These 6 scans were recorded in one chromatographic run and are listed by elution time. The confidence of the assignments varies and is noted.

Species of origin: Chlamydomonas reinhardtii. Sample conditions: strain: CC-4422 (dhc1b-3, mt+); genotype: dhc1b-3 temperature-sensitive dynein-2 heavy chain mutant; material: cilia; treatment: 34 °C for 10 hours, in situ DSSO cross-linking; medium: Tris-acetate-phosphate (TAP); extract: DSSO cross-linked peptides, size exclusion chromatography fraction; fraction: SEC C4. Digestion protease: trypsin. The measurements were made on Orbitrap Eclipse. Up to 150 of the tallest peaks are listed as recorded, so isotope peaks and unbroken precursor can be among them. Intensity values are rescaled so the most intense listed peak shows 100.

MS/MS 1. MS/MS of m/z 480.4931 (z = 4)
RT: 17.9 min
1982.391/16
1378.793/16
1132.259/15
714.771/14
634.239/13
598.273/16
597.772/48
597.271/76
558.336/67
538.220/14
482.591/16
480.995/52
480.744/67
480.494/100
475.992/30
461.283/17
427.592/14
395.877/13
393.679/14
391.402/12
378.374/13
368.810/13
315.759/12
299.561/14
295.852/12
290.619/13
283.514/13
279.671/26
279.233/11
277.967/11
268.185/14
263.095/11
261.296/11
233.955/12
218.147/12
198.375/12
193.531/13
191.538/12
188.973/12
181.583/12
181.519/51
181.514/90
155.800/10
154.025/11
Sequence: SGAHLGHVFDDGPAPTGKR, 60%; or other, 40%
Observed mass: 1917.943 Da
Ions assigned: {"461.283": "y4", "558.336": "y5", "279.671": "y5++", "597.271": "b12++", "475.992": "parent-H2O++++", "480.494": "parent++++", "480.744": "parent++++ M+1", "480.995": "parent++++ M+2", "597.772": "b12++ M+1", "598.273": "b12++ M+2"}

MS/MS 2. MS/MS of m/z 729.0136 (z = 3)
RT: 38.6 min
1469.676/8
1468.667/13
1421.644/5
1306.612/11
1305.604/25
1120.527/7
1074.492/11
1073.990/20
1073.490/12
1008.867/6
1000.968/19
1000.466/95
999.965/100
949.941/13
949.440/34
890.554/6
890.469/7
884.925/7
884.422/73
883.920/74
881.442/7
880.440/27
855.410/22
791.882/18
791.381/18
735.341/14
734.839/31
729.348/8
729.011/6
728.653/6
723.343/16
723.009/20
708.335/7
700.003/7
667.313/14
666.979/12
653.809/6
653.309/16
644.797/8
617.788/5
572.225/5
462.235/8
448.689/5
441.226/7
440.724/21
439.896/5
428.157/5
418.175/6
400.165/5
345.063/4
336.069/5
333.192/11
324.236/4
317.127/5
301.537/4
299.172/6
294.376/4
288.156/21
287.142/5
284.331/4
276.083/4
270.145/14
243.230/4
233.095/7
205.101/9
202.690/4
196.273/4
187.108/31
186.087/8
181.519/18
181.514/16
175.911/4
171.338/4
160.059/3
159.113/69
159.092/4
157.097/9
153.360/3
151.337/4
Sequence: SVTMGQLYGENDKATQEWK, 99%
Bond coverage: 11 of 18 | Observed mass: 2184.019 Da | Residues whose order the peaks leave open: G9-D12, K13-Q16, W18-K19
Ions assigned: {"333.192": "y2", "462.235": "y3", "890.469": "y7", "1305.604": "y11", "653.309": "y11++", "1468.667": "y12", "734.839": "y12++", "791.381": "y13++", "855.410": "y14++", "883.920": "y15++", "949.440": "y16++", "999.965": "y17++", "666.979": "y17+++", "700.003": "y18+++", "187.108": "b2", "288.156": "b3", "644.797": "y11-NH3++", "270.145": "b3-H2O", "159.113": "a2", "723.009": "parent-H2O+++", "729.011": "parent+++", "186.087": "int(GQ)", "205.101": "int(TM-CO)", "233.095": "int(TM)", "299.172": "int(GQL)", "317.127": "int(MGQ)", "418.175": "int(TMGQ)", "159.092": "imm. W", "653.809": "y11++ M+1", "667.313": "y17+++ M+1", "723.343": "parent-H2O+++ M+1", "729.348": "parent+++ M+1", "735.341": "y12++ M+1", "791.882": "y13++ M+1", "884.422": "y15++ M+1", "884.925": "y15++ M+2", "949.941": "y16++ M+1", "1000.466": "y17++ M+1", "1000.968": "y17++ M+2", "1306.612": "y11 M+1", "1469.676": "y12 M+1"}

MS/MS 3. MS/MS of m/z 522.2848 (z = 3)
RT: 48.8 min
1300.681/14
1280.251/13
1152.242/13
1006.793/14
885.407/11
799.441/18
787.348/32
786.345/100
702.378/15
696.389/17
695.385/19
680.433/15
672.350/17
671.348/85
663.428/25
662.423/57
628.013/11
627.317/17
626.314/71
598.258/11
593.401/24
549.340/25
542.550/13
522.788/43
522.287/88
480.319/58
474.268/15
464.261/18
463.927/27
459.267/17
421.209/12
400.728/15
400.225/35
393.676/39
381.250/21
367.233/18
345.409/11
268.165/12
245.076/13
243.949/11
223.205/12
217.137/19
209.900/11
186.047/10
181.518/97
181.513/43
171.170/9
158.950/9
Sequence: IPVAVLSVC[Carbamidomethyl]STQYK, 90%
Bond coverage: 6 of 13 | Observed mass: 1563.833 Da | Residues whose order the peaks leave open: I1-A4, S10-K14
Ions assigned: {"626.314": "y5", "786.345": "y6", "393.676": "y6++", "885.407": "y7", "381.250": "b4", "480.319": "b5", "593.401": "b6", "680.433": "b7", "421.209": "y3-NH3", "662.423": "b7-H2O", "522.287": "parent+++", "268.165": "int(PVA)", "367.233": "int(PVAV)", "627.317": "y5 M+1", "663.428": "b7-H2O M+1", "787.348": "y6 M+1"}

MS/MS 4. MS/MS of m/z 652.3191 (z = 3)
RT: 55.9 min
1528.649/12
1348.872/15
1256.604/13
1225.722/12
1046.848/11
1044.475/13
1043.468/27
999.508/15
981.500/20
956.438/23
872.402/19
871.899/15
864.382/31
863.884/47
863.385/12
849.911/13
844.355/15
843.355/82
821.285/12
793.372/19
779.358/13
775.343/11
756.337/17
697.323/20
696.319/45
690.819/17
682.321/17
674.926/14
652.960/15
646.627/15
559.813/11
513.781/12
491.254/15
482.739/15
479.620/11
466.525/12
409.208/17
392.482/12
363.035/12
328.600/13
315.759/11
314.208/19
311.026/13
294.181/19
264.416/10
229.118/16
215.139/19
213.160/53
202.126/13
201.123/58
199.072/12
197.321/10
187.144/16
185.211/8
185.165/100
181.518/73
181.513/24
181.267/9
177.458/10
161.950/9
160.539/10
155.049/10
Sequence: LVTLENNQSLM[Oxidation]SAEDFK, 99%
Bond coverage: 9 of 16 | Observed mass: 1953.935 Da | Residues whose order the peaks leave open: L1-V2, E5-Q8, S12-E14, F16-K17
Ions assigned: {"294.181": "y2", "409.208": "y3", "696.319": "y6", "843.355": "y7", "956.438": "y8", "1043.468": "y9", "1528.649": "y13", "871.899": "y15++", "213.160": "b2", "314.208": "b3", "999.508": "b9", "779.358": "y7-CH4SO", "863.385": "y15-NH3++", "981.500": "b9-H2O", "185.165": "a2", "697.323": "y6 M+1", "844.355": "y7 M+1", "872.402": "y15++ M+1", "1044.475": "y9 M+1"}

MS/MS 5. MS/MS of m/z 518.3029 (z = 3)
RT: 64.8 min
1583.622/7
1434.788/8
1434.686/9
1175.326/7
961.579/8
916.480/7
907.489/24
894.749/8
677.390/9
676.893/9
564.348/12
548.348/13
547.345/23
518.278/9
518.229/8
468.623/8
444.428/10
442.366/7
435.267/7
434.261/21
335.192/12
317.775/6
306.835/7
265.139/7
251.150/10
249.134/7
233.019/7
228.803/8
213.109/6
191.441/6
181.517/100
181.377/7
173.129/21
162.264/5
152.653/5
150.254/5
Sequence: SIIHIIDDVIVSTK, 90%
Bond coverage: 6 of 13 | Observed mass: 1551.887 Da | Residues whose order the peaks leave open: S1-I2, I3-I5, I6-D8, S12-K14
Ions assigned: {"335.192": "y3", "434.261": "y4", "547.345": "y5", "676.893": "y12++", "564.348": "b5", "907.489": "b8", "173.129": "a2", "435.267": "y4 M+1", "548.348": "y5 M+1", "677.390": "y12++ M+1"}

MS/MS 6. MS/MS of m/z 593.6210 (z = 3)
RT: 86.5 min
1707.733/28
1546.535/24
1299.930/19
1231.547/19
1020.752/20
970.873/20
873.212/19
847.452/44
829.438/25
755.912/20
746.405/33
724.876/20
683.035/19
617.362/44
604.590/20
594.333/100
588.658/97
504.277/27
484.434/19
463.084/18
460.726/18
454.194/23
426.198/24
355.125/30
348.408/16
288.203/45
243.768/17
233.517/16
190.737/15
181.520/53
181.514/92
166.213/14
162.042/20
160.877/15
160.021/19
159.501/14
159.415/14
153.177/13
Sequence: EQDVEALM[Oxidation]TELTDLR, 90%
Bond coverage: 5 of 14 | Observed mass: 1777.841 Da | Residues whose order the peaks leave open: E1-M8, T12-D13, L14-R15
Ions assigned: {"288.203": "y2", "504.277": "y4", "617.362": "y5", "746.405": "y6", "847.452": "y7", "829.438": "y7-H2O", "355.125": "b3-H2O", "454.194": "b4-H2O"}